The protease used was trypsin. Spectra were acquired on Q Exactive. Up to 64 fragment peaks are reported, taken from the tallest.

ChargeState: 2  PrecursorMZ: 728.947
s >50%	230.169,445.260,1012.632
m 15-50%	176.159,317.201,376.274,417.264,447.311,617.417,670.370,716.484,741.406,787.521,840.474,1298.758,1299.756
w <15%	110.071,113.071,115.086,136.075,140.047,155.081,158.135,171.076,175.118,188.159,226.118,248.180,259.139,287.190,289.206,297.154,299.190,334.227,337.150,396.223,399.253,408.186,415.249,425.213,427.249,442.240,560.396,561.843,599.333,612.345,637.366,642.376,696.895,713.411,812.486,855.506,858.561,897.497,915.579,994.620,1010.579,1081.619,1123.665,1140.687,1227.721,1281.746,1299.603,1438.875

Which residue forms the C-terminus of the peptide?
The residue is lysine (K).

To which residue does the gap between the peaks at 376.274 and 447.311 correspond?
Gap of 71.037 observed, consistent with residue mass 71.037 for alanine (A).

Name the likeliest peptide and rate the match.
1) [TMT6plex]-SQPGAAVGLAK[TMT6plex] (confident)

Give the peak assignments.
internal PG: 155.081
internal QP: 226.118
intact tag: 230.169
a1+: 289.206
internal PGAA: 297.154
b1+: 317.201
y1+: 376.274
internal PGAAV: 396.223
a2+: 417.264
b2-H2O+: 427.249
b2+: 445.260
y2+: 447.311
y3+: 560.396
b4+: 599.333
y4+: 617.417
a5+: 642.376
b5+: 670.370
a6+: 713.411
y5+: 716.484
b6+: 741.406
y6+: 787.521
b7+: 840.474
y7+: 858.561
b8+: 897.497
y8+: 915.579
b9+: 1010.579
y9+: 1012.632
b10+: 1081.619
y10-NH3+: 1123.665
y10+: 1140.687